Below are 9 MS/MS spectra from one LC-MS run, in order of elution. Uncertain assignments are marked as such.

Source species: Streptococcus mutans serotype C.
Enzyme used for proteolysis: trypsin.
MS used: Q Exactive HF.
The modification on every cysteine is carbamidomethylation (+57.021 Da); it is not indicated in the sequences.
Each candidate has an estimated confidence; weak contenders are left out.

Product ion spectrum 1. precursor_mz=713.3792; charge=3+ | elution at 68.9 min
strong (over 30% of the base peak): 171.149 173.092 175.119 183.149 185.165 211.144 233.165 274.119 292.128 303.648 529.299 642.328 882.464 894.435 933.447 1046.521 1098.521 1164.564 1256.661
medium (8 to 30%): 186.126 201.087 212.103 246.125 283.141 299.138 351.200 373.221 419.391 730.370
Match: VKEATPANAPILYQYGAFGK, 90%
Modifications: none | Precursor error: -2.3 ppm | Order not shown by the fragments: V1-T5, P6-A9, P10-I11, Y13-Q14, Y15-A17, F18-K20
Annotated peaks:
- b2-17, 211.144
- PAN internal, 283.141
- YGA internal, 292.128
- y3, 351.200
- b5, 529.299
- y6, 642.328
- b9, 882.464
- y8, 933.447
- y9, 1046.521
- y11, 1256.661

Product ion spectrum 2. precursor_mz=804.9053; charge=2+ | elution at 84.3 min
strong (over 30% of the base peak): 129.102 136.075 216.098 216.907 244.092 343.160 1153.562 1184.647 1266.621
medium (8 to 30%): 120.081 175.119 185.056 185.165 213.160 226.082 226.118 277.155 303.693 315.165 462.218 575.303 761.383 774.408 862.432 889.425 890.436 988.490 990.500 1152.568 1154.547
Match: NEVIYQTWLEDAK, 90%
Modifications: none | Precursor error: +8.0 ppm | Order not shown by the fragments: N1-E2, E10-K13
Annotated peaks:
- y1-18, 129.102
- immonium Y, 136.075
- VI-28 internal, 185.165
- VI internal, 213.160
- a2, 216.098
- b2-18, 226.082
- b2, 244.092
- IY internal, 277.155
- a3, 315.165
- b3, 343.160
- y4, 462.218
- y5, 575.303
- y6, 761.383
- y7, 862.432
- y8, 990.500
- y9, 1153.562
- y10, 1266.621

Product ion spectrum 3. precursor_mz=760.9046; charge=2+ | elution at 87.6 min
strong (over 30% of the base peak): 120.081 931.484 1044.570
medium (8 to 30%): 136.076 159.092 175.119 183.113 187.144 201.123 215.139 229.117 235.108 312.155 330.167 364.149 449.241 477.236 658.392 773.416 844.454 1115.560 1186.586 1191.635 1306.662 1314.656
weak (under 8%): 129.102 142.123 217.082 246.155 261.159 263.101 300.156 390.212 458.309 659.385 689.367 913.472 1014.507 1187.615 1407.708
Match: ITDFLSADAEVIAR, 99%
Modifications: none | Precursor error: +4.2 ppm | Order not shown by the fragments: A9-E10, V11-I12
Annotated peaks:
- immonium F, 120.081
- y1, 175.119
- LS-18 internal, 183.113
- a2, 187.144
- LS internal, 201.123
- b2, 215.139
- TD internal, 217.082
- EV internal, 229.117
- DF-28 internal, 235.108
- y2, 246.155
- FL internal, 261.159
- DF internal, 263.101
- AEV internal, 300.156
- b3-18, 312.155
- b3, 330.167
- TDF internal, 364.149
- a4, 449.241
- y4, 458.309
- b4, 477.236
- y6, 658.392
- y7, 773.416
- y8, 844.454
- y9-18, 913.472
- y9, 931.484
- y10, 1044.570
- y11, 1191.635
- y12, 1306.662
- y13, 1407.708

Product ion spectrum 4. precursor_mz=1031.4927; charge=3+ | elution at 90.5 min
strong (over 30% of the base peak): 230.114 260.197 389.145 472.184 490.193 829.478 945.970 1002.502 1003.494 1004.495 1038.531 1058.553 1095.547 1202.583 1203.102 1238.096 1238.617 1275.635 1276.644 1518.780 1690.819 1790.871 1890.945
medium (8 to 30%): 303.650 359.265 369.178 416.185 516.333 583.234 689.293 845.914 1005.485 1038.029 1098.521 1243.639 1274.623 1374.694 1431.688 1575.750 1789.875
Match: SDWTQADVDALTVGDSSTGKGGDNLNEVLK, 99%
Modifications: none | Precursor error: -0.6 ppm | Order not shown by the fragments: S1-W3, D7-V8, G14-D15, S16-T18, G19-K20, G21-D23, N24-E27, L29-K30
Annotated peaks:
- TQ internal, 230.114
- y2, 260.197
- y3, 359.265
- b3, 389.145
- b4-18, 472.184
- b4, 490.193
- b6, 689.293
- y7, 829.478
- y17(2+), 845.914
- y19(2+), 945.970
- y20(2+), 1002.502
- y21(2+), 1038.029
- y21(2+)+i, 1038.531
- y10, 1058.553
- y22(2+), 1095.547
- y24(2+), 1202.583
- y25(2+), 1238.096
- y12, 1243.639
- y15, 1518.780
- y17, 1690.819
- y18, 1789.875
- y18+i, 1790.871
- y19, 1890.945

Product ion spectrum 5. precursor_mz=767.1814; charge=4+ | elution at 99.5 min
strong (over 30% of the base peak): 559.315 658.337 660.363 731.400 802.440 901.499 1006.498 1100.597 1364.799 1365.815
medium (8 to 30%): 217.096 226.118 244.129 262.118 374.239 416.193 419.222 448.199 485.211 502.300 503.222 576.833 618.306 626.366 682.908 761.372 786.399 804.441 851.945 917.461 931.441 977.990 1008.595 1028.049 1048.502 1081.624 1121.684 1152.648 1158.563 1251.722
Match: DKPITKGDIIAVLPFGNSVAQVAATGQNIK, 90%
Modifications: none | Precursor error: +1.4 ppm | Order not shown by the fragments: D1-K2, P3-I10, P14-V19, A20-Q21, N28-K30
Annotated peaks:
- b2-18, 226.118
- b2, 244.129
- y3, 374.239
- PFGN internal, 416.193
- b8-18(2+), 419.222
- y4, 502.300
- PFGNS internal, 503.222
- y5, 559.315
- b11(2+), 576.833
- b12(2+), 626.366
- y6, 660.363
- b13(2+), 682.908
- y7, 731.400
- y8, 802.440
- y9, 901.499
- b10, 1081.624
- y11, 1100.597
- b11, 1152.648
- b12, 1251.722
- b13, 1364.799

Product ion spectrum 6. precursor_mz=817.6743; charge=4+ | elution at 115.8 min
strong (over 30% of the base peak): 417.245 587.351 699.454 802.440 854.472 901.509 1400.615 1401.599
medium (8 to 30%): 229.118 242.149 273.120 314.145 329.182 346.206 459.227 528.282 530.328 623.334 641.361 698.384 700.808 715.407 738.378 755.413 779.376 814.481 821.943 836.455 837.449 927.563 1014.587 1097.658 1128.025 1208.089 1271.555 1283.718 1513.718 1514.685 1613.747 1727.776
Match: TLGQQINVPVFDMGTEHSAVEIVSQGLAQAK, 90%
Modifications: none | Precursor error: +2.3 ppm | Order not shown by the fragments: T1-Q5, N7-V8, P9-E21, Q29-K31
Annotated peaks:
- VE internal, 229.118
- QI internal, 242.149
- SQG internal, 273.120
- GQQ internal, 314.145
- y3-17, 329.182
- y3, 346.206
- y4, 417.245
- b5, 528.282
- y5, 530.328
- y6, 587.351
- b6, 641.361
- y7-17, 698.384
- y7, 715.407
- b7-17, 738.378
- y8, 802.440
- b8-18, 836.455
- b8-17, 837.449
- b8, 854.472
- y9, 901.509
- y10, 1014.587

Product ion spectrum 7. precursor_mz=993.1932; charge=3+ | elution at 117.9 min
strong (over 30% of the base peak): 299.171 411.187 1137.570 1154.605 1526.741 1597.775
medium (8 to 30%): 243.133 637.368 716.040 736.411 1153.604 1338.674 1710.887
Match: QGLEILSENGLIIASTNAANMTVSQFKK, 90%
Modifications: none | Precursor error: -0.4 ppm | Order not shown by the fragments: Q1-L3, E4-L11, S15-T16, N17-A18, A19-V23, S24-K28
Annotated peaks:
- LE internal, 243.133
- b3, 299.171
- b4-17, 411.187
- y5, 637.368
- b11-17, 1137.570
- y10, 1153.604
- b11, 1154.605
- y12, 1338.674
- y14, 1526.741
- y15, 1597.775
- y16, 1710.887

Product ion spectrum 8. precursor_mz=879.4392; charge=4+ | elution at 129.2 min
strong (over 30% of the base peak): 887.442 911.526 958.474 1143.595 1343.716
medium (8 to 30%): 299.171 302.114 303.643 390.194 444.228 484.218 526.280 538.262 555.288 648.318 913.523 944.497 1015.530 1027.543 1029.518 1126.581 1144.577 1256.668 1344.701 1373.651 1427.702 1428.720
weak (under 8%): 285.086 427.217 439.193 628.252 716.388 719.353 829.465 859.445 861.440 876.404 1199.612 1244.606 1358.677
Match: GNGQVVPVTEVIGYIGSAGETIETNAAPAASADDLK, 60%
Annotated peaks:
- PVTE internal, 427.217
- b5-17, 439.193
- y9(2+), 444.228
- b6-17, 538.262
- b6, 555.288
- y6, 648.318
- y7, 719.353
- y9, 887.442
- y10, 958.474
- y11, 1029.518
- y13, 1244.606
- y14, 1373.651

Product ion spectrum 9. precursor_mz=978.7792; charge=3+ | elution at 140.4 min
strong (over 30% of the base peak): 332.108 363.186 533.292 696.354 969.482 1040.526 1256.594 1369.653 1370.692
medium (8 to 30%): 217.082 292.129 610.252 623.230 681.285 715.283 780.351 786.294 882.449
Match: TDDYQYPSYFDAVISEASSVYGISEK, 90%
Modifications: none | Precursor error: +0.9 ppm | Order not shown by the fragments: T1-D2, Y4-Q5, P7-I14, S15-E16, S19-V20, G22-I23, S24-K26
Annotated peaks:
- b2, 217.082
- YQ internal, 292.129
- b3, 332.108
- y3, 363.186
- y5, 533.292
- PSYFD internal, 610.252
- b5, 623.230
- PSYFDA internal, 681.285
- y6, 696.354
- b6, 786.294
- y8, 882.449
- y9, 969.482
- y10, 1040.526
- y12, 1256.594